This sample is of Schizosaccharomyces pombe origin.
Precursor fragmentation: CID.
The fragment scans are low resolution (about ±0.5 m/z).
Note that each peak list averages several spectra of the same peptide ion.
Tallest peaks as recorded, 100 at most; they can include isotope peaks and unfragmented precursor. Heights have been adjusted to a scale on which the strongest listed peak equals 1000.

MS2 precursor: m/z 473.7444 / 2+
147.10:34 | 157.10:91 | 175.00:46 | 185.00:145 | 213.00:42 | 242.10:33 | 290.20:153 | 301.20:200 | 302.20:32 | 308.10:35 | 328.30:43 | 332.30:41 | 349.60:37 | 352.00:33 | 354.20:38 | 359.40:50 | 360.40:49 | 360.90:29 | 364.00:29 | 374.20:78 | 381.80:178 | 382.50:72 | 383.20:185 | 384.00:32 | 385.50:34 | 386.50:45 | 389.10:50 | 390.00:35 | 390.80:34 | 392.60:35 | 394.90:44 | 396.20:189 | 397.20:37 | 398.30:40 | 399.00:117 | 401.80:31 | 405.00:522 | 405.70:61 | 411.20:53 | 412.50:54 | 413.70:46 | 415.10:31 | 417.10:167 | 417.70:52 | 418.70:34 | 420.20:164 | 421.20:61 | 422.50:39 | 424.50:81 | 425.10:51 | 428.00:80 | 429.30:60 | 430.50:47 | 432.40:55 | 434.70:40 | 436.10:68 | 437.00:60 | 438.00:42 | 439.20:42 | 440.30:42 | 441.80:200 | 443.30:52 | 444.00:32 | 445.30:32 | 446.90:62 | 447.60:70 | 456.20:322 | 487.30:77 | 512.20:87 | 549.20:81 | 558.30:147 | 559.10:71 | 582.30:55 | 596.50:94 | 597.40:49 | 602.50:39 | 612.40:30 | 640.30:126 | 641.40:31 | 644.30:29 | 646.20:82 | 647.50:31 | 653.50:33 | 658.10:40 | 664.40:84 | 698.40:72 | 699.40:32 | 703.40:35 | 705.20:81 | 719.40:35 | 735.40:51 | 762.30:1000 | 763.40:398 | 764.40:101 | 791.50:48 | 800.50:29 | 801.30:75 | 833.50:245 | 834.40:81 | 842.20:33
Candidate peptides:
1. LAGM[Oxidation]AWGPK, 99%
Formula: C43H67N11O11S; Theoretical neutral mass: 945.4742 Da; Intensity explained: 35%
Annotation: 147.10 y1+ +K, 301.20 y3+ +GP, 487.30 y4+ +W, 558.30 y5+ +A, 705.20 y6+ +M[Oxidation], 762.30 y7+ +G, 381.80 y7++, 833.50 y8+ +A, 417.10 y8++, 185.00 b2+ +LA, 242.10 b3+ +G, 389.10 b4+ +M[Oxidation], 646.20 b6+ +AW, 703.40 b7+ +G, 157.10 a2+, 763.40 y7+ isotope, 834.40 y8+ isotope